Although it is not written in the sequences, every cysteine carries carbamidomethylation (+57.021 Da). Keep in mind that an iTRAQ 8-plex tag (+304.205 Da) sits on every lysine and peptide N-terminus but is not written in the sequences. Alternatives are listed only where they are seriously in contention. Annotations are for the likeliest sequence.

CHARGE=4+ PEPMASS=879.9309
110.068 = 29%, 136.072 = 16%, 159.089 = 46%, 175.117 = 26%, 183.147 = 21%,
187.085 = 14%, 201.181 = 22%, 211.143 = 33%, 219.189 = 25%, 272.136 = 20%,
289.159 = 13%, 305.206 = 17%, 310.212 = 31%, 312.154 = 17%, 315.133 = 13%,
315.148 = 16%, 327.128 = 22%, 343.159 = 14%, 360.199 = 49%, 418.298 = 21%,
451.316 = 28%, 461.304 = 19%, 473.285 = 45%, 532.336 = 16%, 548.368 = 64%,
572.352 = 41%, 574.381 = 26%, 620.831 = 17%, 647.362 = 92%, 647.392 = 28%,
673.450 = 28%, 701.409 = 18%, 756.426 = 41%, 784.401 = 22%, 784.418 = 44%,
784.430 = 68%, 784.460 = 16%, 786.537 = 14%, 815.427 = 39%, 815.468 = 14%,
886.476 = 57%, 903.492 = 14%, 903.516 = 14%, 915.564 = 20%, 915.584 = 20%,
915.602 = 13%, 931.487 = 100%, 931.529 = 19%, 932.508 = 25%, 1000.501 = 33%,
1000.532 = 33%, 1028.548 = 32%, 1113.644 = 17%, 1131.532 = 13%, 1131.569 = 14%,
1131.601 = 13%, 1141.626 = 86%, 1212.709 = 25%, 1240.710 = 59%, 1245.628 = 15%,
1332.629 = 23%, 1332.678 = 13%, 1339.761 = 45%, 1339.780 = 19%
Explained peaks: 175.117 (y1+ +R), 289.159 (y2+ +N), 360.199 (y3+ +A), 473.285 (y4+ +I), 572.352 (y5+ +V), 815.427 (y7+ +NE), 886.476 (y8+ +A), 1000.532 (y9+ +N), 1131.569 (y10+ +M), 1332.629 (y12+ +SN), 418.298 (b1+ +L), 532.336 (b2+ +N), 647.362 (b3+ +D), 784.430 (b4+ +H), 931.487 (b5+ +F), 1028.548 (b6+ +P), 1141.626 (b7+ +L), 1240.710 (b8+ +V), 1339.761 (b9+ +V), 272.136 (y2-NH3+), 756.426 (a4+), 1113.644 (a7+), 1212.709 (a8+), 211.143 (int PL), 310.212 (int PLV), 315.133 (int ANE), 315.148 (int WQ), 343.159 (int NEV)
Hits:
1) LNDHFPLVVWQTGSGTQSNMNANEVIANR (0.99)
Formula: C145[13C]7H238N45[15N]O48S
Theoretical neutral mass: 3515.7523 Da
Precursor error: -16.4 ppm
Matched intensity: 57%
Bond coverage: 19 of 28
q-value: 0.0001
Neutral mass: 3515.694 Da
Order not fixed by the main ion series: W10-Q17, S18-N19, N23-E24

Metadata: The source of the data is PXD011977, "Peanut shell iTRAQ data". Sample origin: Arachis hypogaea. Experimental condition: run type: fraction series; material: shell; extract: high-pH reversed-phase peptide fraction; itraq channels: mixed treatment conditions. Cleavage enzyme: trypsin. Mass spectrometer used: TripleTOF 5600.